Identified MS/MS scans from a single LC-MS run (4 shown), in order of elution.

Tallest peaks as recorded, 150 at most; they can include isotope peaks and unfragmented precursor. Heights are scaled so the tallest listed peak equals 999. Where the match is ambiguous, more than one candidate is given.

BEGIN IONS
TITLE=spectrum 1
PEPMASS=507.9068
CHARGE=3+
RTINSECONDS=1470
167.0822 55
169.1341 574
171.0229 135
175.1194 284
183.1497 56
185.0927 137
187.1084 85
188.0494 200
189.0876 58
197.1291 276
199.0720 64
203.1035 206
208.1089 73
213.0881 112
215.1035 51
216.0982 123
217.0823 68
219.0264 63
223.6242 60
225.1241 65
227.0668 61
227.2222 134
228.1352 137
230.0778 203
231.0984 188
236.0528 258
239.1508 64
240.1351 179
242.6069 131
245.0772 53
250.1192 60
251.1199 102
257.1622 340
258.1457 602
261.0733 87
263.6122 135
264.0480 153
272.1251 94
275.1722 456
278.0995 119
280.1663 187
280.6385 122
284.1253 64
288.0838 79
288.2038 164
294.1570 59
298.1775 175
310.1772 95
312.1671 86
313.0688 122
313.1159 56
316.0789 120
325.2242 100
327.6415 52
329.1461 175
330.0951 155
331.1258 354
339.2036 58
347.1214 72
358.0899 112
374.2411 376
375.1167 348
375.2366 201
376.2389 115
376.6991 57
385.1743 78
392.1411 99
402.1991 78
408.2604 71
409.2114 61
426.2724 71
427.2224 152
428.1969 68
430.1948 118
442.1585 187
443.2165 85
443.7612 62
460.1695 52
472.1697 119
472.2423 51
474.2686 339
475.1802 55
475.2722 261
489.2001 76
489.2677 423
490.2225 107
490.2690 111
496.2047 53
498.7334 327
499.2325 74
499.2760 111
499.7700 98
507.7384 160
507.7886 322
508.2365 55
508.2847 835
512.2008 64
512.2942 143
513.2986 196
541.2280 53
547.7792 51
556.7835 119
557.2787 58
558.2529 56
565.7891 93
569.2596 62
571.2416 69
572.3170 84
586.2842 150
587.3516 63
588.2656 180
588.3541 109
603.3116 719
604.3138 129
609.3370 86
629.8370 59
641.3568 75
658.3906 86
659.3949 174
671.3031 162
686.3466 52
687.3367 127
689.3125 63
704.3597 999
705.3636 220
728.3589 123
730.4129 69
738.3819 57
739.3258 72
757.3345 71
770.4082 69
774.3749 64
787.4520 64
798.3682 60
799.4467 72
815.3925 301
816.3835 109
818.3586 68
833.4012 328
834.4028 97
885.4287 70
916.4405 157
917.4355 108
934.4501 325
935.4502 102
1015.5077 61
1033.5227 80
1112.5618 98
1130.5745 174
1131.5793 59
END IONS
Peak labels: y6+ at 704.3597, y5+ at 603.3116, y2-NH3+ at 258.1457, int PV-CO at 169.1341, y2+ at 275.1722, y4+ at 489.2677, y3+ at 374.2411, int TND at 331.1258, b3-NH3+ at 375.1167, y2-H2O+ at 257.1622, y7+ at 833.4012, y8+ at 934.4501, y7-H2O+ at 815.3925, int PV at 197.1291, a2+ at 236.0528, y6+ isotope at 705.3636, int TE-CO at 203.1035, int ND at 230.0778, int TE at 231.0984, int PVT-H2O at 280.1663, b5+ at 588.2656, int PVT at 298.1775, int NDV at 329.1461, y10+ at 1130.5745, b6-H2O+ at 671.3031, y8-H2O+ at 916.4405, b2+ at 264.0480, int PVTE at 427.2224, y5-NH3+ at 586.2842, int VQ at 228.1352, y5+ isotope at 604.3138, y6-NH3+ at 687.3367, int TN at 216.0982, b4-NH3+ at 472.1697, y10-H2O++ at 556.7835, int C[+45.9877]K at 278.0995, int TNDV at 430.1948, int TE-H2O at 213.0881, y4+ isotope at 490.2690, y7-NH3+ at 816.3835, y8+ isotope at 935.4502, int KPV at 325.2242, b3+ at 392.1411, y10-H2O+ at 1112.5618, y7+ isotope at 834.4028, y10++ at 565.7891, int DV-CO at 187.1084, y9+ at 1033.5227, b4+ at 489.2001, int KPVT at 426.2724, b5-NH3+ at 571.2416, b7+ at 818.3586, b6+ at 689.3125, y9-H2O+ at 1015.5077, y11++ at 629.8370, y10+ isotope at 1131.5793, int TND-H2O at 313.1159, int ETND at 460.1695, y6-H2O+ at 686.3466, int DV at 215.1035, y4-NH3+ at 472.2423
Top hit: NC[+45.9877]KPVTETNDVQK (high)

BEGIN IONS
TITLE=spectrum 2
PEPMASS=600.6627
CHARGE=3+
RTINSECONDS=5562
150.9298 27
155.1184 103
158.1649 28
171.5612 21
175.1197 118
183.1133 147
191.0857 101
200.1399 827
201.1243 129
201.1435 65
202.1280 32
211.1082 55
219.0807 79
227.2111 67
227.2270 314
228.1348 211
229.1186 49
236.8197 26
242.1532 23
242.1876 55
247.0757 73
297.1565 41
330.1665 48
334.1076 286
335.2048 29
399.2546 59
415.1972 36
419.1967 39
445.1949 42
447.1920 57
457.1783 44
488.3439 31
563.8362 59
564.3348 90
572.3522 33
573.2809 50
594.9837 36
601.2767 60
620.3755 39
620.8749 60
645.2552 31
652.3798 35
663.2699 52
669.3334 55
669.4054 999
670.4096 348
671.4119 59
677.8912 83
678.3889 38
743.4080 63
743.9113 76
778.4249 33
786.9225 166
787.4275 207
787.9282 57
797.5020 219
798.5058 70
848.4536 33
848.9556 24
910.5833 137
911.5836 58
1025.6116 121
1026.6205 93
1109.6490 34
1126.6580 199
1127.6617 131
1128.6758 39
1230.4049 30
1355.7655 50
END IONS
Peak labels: y6+ at 669.4054, a2+ at 200.1399, y6+ isotope at 670.4096, int SMD at 334.1076, y7+ at 797.5020, b2+ at 228.1348, y14++ isotope at 787.4275, y10+ at 1126.6580, y14++ at 786.9225, int LS-H2O at 183.1133, y8+ at 910.5833, y10+ isotope at 1127.6617, int LS at 201.1243, y9+ at 1025.6116, y1+ at 175.1197, int SM-CO at 191.0857, y9+ isotope at 1026.6205, y12++ at 677.8912, int SM at 219.0807, y13++ isotope at 743.9113, int MD at 247.0757, y7+ isotope at 798.5058, a2+ isotope at 201.1435, y13++ at 743.4080, y10++ at 563.8362, y6+ 2nd isotope at 671.4119, y7++ at 399.2546, y8+ isotope at 911.5836, y14++ 2nd isotope at 787.9282, int LSMD at 447.1920, int LK at 242.1876, b2-NH3+ at 211.1082, int DI at 229.1186, int DIT at 330.1665, int DITD at 445.1949, b3-H2O+ at 297.1565, y11++ at 620.3755, y12++ isotope at 678.3889, precursor-NH3+++ at 594.9837, y6-NH3+ at 652.3798, y5+ at 572.3522, int LS isotope at 202.1280, y6++ at 335.2048
Top hit: NLSMDITDLKPGNLLR (very high)

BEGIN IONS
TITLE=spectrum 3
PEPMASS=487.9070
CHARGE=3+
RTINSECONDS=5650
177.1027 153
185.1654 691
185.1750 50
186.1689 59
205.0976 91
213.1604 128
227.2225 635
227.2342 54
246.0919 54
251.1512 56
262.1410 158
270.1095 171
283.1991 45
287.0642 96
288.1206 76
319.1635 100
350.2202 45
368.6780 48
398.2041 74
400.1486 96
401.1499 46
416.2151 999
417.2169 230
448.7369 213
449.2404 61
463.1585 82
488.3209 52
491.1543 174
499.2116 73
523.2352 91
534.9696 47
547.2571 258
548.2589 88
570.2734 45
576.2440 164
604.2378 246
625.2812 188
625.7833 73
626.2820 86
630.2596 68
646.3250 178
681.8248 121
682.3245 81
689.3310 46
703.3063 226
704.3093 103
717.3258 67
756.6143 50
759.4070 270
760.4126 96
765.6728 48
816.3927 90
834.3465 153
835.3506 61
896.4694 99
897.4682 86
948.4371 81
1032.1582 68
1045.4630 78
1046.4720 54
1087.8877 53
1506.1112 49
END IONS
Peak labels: y4+ at 416.2151, a2+ at 185.1654, y7+ at 759.4070, y5+ at 547.2571, y4+ isotope at 417.2169, b6+ at 703.3063, y8++ at 448.7369, y11++ at 625.2812, y6+ at 646.3250, int GFC[+45.9877]H at 491.1543, int PGD at 270.1095, y2+ at 262.1410, int GF-CO at 177.1027, b2+ at 213.1604, y12++ at 681.8248, b6+ isotope at 704.3093, y3+ at 319.1635, y8+ at 896.4694, int C[+45.9877]H at 287.0642, int C[+45.9877]HL at 400.1486, y7+ isotope at 760.4126, y9++ at 523.2352, int GF at 205.0976, b7+ at 816.3927, y5+ isotope at 548.2589, y11++ 2nd isotope at 626.2820, y8+ isotope at 897.4682, y12++ isotope at 682.3245, y9+ at 1045.4630, y4-H2O+ at 398.2041, y11++ isotope at 625.7833, y8++ isotope at 449.2404, a2+ isotope at 186.1689, int HL at 251.1512, y9+ isotope at 1046.4720, int MPGD at 401.1499, int HLV at 350.2202
Top hit: VLGFC[+45.9877]HLVMPGDK (high)

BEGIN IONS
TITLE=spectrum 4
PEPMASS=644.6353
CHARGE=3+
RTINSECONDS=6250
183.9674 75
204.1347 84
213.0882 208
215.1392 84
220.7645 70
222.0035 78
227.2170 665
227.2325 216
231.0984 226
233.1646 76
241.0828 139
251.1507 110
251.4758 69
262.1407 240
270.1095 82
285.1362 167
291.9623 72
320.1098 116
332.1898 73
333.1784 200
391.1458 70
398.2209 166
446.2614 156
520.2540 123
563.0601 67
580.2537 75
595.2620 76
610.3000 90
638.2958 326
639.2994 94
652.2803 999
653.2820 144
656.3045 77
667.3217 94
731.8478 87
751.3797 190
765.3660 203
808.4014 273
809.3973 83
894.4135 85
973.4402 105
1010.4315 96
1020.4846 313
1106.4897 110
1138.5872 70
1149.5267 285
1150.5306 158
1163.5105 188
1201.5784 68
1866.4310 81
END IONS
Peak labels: y6+ at 652.2803, b5-H2O+ at 638.2958, b9-H2O+ at 1020.4846, b10-H2O+ at 1149.5267, b7-H2O+ at 808.4014, y2+ at 262.1407, a2+ at 231.0984, int PD at 213.0882, y7+ at 765.3660, y3+ at 333.1784, b6-H2O+ at 751.3797, y11+ at 1163.5105, int FH at 285.1362, int LFH at 398.2209, b10-H2O+ isotope at 1150.5306, y4+ at 446.2614, y6+ isotope at 653.2820, b2-H2O+ at 241.0828, int LGC[+45.9877] at 320.1098, int HL at 251.1507, y10+ at 1106.4897, b5-H2O+ isotope at 639.2994, y8+ at 894.4135, b7-H2O+ isotope at 809.3973, int GPD at 270.1095, b5+ at 656.3045, y5+ at 595.2620, int GC[+45.9877]LA at 391.1458
Top hit: EELFHLGPDELGC[+45.9877]LADK (high)

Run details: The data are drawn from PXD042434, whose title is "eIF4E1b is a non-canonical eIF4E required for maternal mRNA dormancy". The biological source of the sample is Danio rerio. The study asks how the germline-specific cap-binding protein eIF4E1b stores and represses maternal mRNAs in zebrafish. Interaction partners were identified by anti-GFP immunoprecipitation with mass spectrometry from oocytes and embryos expressing GFP-tagged eIF4E1b or eIF4E1c, with wild-type lysates as bead controls. TMT proteomics of embryo stages and proteomics of mutant gonads were also performed. Cleavage enzyme: trypsin. Precursor fragmentation: HCD.